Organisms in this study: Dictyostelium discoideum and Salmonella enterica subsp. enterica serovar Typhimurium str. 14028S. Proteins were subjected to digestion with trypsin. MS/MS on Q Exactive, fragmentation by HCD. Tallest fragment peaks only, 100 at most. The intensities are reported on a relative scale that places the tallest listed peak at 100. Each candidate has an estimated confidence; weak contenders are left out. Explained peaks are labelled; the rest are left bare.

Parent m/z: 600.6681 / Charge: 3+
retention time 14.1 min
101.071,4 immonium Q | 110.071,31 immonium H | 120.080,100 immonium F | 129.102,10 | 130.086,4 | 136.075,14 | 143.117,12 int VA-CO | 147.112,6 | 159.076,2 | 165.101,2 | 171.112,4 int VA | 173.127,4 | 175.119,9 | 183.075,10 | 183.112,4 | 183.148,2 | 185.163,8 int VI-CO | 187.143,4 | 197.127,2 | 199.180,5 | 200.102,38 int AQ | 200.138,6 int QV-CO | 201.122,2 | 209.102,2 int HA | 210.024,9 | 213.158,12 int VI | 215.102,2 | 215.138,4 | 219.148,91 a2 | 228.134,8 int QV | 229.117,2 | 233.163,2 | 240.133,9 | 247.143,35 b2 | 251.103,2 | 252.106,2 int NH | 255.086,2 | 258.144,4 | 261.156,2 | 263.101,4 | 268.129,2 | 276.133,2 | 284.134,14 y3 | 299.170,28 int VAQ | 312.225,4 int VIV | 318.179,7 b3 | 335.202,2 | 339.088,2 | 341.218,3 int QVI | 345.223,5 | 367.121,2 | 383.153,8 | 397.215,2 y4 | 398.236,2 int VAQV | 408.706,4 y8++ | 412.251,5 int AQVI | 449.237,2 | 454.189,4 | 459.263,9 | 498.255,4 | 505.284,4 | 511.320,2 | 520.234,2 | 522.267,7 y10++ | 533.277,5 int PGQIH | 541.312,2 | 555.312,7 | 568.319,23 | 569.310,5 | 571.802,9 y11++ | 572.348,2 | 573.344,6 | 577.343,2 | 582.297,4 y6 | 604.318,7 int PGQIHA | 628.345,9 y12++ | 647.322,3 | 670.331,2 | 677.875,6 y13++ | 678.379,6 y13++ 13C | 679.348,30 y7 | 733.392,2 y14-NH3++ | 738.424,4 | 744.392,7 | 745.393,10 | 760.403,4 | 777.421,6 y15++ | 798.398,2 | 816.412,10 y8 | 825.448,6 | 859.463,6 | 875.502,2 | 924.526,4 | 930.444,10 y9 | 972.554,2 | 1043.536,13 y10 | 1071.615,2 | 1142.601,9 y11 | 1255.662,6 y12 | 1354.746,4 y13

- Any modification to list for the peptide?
  No modifications to list.

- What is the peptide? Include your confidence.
  FVAQVIVLNHPGQIHAG, probability 99%

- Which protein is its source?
  Elongation factor 1-alpha (eef1a1, P0CT31, Dictyostelium discoideum), residues 328 to 344 (other genes whose proteins hold it: 1).

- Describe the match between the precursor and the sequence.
  The m/z should be 600.6687 in theory, so the error is -1.0 ppm.